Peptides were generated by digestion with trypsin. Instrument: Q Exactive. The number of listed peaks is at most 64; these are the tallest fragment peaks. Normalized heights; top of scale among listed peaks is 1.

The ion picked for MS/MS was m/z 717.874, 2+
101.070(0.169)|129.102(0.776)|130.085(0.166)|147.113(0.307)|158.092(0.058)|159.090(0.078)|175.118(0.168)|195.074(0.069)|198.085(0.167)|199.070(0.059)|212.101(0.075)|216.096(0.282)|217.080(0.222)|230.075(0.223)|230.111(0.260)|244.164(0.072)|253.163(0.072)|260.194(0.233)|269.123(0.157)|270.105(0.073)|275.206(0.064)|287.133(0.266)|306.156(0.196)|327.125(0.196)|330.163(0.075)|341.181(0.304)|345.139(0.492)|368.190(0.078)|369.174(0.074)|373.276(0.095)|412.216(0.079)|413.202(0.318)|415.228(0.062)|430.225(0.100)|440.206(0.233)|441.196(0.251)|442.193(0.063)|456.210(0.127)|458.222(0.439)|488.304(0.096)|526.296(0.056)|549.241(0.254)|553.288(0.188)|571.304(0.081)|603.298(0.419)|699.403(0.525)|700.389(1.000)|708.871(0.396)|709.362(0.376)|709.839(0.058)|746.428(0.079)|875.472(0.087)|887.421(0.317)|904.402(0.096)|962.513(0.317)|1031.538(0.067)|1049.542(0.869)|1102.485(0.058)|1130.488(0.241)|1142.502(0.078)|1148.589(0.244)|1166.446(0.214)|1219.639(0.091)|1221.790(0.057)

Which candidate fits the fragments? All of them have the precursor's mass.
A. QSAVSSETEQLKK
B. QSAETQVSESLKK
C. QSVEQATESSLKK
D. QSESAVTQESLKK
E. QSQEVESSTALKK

Pick A, QSAVSSETEQLKK. Matched b and y ions per candidate: 9 for A, 5 for B, 4 for C, 5 for D and 4 for E.

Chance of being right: 99%
Ion assignments:
1049.542 y9
129.102 y1-H2O
708.871 p-H2O 2+
709.362 p-NH3 2+
962.513 y8
147.113 y1
216.096 b2
287.133 b3
1148.589 y10
101.070 a1
198.085 b2-H2O
130.085 y1-NH3
269.123 b3-H2O
456.210 b5-NH3
1219.639 y11
875.472 y7
746.428 y6
1142.502 b11-H2O
368.190 b4-H2O
369.174 b4-NH3
270.105 b3-NH3
1031.538 y9-H2O
275.206 y2
199.070 b2-NH3